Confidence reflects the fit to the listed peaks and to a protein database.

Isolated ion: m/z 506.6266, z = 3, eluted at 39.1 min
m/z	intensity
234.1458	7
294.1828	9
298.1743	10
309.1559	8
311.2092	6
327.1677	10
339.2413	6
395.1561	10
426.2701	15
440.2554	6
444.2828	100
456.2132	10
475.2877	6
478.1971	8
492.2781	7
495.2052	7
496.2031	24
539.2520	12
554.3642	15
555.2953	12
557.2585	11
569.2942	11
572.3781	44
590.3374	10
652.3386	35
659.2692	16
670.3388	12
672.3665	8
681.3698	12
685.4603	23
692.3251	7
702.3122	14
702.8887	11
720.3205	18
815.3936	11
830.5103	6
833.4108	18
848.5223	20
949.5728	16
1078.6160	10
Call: LAT[Dehydrated]ATETYIKPISK [80%] / LATAT[Dehydrated]ETYIKPISK [5%]
The peaks do not settle the modification site.
Organism: Homo sapiens
Neutral mass: 1516.858 Da
Interpreted peaks under the best match:
y2+: 234.15
internal PIS: 298.17
internal AT[Dehydrated]AT: 327.17
internal IKP: 339.24
y4-H2O+: 426.27
b5+: 440.26
y4+: 444.28
y8++: 475.29
y5-H2O+: 554.36
b6+: 569.29
y5+: 572.38
y10++: 590.34
b7-H2O+: 652.34
b7+: 670.34
y6+: 685.46
y13++: 702.89
b8-H2O+: 815.39
y7-H2O+: 830.51
b8+: 833.41
y7+: 848.52
y8+: 949.57
y9+: 1078.62

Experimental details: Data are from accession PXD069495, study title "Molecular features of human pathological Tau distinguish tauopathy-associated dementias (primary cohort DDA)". This one is from Homo sapiens. Sample details: material: cerebral cortex; clinical group: chronic traumatic encephalopathy; extract: sarkosyl-insoluble fraction. Cleaved with trypsin. Acquisition was done on timsTOF Pro.